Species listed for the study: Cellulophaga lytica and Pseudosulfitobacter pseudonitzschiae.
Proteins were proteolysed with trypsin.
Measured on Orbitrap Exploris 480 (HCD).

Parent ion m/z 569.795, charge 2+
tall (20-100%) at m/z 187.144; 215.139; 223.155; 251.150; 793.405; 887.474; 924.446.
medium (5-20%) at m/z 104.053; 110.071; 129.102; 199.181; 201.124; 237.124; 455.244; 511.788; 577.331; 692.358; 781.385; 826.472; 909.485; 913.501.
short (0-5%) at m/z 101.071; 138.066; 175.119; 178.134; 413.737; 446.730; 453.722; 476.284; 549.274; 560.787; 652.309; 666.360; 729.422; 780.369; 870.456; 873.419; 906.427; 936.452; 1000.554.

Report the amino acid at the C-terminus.
R (arginine).

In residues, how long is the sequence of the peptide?
10 residues.

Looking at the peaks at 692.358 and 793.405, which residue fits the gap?
Observed difference: 101.047. Matching residue: threonine (T). Residue mass: 101.048.

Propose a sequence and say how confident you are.
#1 TIMTDTTVTR | 0.99

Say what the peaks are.
imm(M) = 104.053 | y1 = 175.119 | a2 = 187.144 | internal TV = 201.124 | b2 = 215.139 | y8-H2O++ = 453.722 | y4 = 476.284 | prec-H2O++ = 560.787 | y5 = 577.331 | y6 = 692.358 | y7 = 793.405 | y8 = 924.446

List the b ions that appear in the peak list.
b2.

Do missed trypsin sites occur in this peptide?
None were missed.

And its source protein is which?
Phosphoribosylformylglycinamidine synthase (purL, F0RIM6, Cellulophaga lytica), residues 570 to 579.

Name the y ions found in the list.
y1, y4, y5, y6, y7 and y8.